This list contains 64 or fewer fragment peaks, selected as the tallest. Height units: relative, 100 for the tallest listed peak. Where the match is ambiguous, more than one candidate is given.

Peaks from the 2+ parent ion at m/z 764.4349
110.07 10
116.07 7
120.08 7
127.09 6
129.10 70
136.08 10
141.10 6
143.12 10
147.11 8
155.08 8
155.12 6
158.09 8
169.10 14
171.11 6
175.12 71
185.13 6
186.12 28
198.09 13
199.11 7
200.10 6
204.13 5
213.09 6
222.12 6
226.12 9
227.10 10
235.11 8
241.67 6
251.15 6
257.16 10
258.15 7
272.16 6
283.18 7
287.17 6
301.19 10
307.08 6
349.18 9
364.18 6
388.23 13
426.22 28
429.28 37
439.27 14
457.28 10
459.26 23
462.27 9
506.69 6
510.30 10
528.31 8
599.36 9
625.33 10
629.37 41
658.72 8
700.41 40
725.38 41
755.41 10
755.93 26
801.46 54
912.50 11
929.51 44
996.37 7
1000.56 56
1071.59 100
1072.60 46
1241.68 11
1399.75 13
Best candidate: KGTGIAAQTAGIAAAAR (prob. 99%)
Formula: C64H114N22O21
Theoretical neutral mass: 1526.8529 Da
Share of listed intensity explained: 61%
Bonds covered: 12 of 16
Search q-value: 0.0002
Protein's organism: Homo sapiens
Observed mass: 1526.855 Da
Order not shown by the fragments: G4-I5, G11-I12
Fragment ions: 175.12 = y1; 388.23 = y4; 459.26 = y5; 629.37 = y7; 700.41 = y8; 801.46 = y9; 929.51 = y10; 1000.56 = y11; 1071.59 = y12; 1241.68 = y14; 1399.75 = y16; 186.12 = b2; 287.17 = b3; 457.28 = b5; 528.31 = b6; 599.36 = b7; 158.09 = y1-NH3; 912.50 = y10-NH3; 169.10 = b2-NH3; 439.27 = b5-H2O; 510.30 = b6-H2O; 429.28 = a5; 755.93 = precursor-NH3(2+); 143.12 = int GI-CO; 171.11 = int GI; 185.13 = int IA; 200.10 = int AQ; 272.16 = int TGI

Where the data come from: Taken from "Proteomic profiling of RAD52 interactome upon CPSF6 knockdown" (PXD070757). Species sampled: Homo sapiens. Conditions of this sample: strain: HEK293T; material: cells; genotype: control shRNA; treatment: RAD52-FLAG bait; extract: anti-FLAG immunoprecipitation. Digestion: trypsin. Instrument: Q Exactive, HCD.